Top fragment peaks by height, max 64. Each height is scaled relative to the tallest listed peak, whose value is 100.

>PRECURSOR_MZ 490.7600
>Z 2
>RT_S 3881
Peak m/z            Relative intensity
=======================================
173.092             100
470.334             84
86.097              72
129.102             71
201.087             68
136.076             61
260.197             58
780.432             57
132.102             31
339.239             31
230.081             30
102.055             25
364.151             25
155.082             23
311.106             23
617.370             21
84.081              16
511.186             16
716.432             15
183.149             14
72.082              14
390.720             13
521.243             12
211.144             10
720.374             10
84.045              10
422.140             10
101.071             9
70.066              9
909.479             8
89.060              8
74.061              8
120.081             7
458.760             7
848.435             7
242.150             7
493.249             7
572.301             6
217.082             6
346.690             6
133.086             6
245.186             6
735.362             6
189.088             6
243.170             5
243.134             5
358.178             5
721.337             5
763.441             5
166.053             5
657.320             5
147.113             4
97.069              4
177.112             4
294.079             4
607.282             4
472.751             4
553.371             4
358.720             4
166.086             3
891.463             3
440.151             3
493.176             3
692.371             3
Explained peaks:
ion	m/z
y1 +L	132.10
y2 +K	260.20
y4 +PI	470.33
y5 +M(ox)	617.37
y6 +Y	780.43
y6(2+)	390.72
y7 +E	909.48
b2 +AE	201.09
b3 +Y	364.15
b4 +M(ox)	511.19
y2-17	243.17
y5-64	553.37
y6-64	716.43
y6-64(2+)	358.72
y7-18	891.46
b4-18	493.18
b6-64	657.32
a2	173.09
precursor-64(2+)	458.76
PI-28 internal	183.15
PI internal	211.14
YM(ox) internal	311.11
PIK internal	339.24
M(ox)PI internal	358.18
EYM(ox)-18 internal	422.14
EYM(ox) internal	440.15
YM(ox)PI internal	521.24
imm P	70.07
imm E-18	84.05
imm K-17	84.08
imm L/I	86.10
imm E	102.06
imm Y	136.08
Likeliest peptide: AEYM(ox)PIKL
Certainty: firm, 99%
Elemental formula: C45H73N9O13S; Theoretical neutral mass: 979.5049 Da; Precursor error: +0.6 ppm; Explained intensity: 74%; Bonds covered: 6 of 7; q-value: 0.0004; Protein: Protein strawberry notch homolog 1 (SBNO1, A3KN83); Residues: 243-250; Protein's organism: Homo sapiens; Stretches of unproven order: P5-I6

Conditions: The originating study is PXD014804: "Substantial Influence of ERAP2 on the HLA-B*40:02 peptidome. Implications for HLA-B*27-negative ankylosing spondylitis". The sample was taken from Homo sapiens. HLA class I peptides immunopurified from 1x10^9 cells with W6/32 antibody, eluted with 1% TFA, 5 kDa filtered; Reprosil C18-Aqua capillary column, 180 min 7-40% acetonitrile gradient, Q Exactive Plus data-dependent MS/MS. The sample: strain: HMy2.C1R transfected with HLA-B*40:02; material: B lymphoblastoid cells; extract: HLA class I-bound peptides (W6/32 immunoaffinity, acid elution). Keep in mind that nobody digested this sample with a protease before measuring it. Note that fragmentation was by HCD.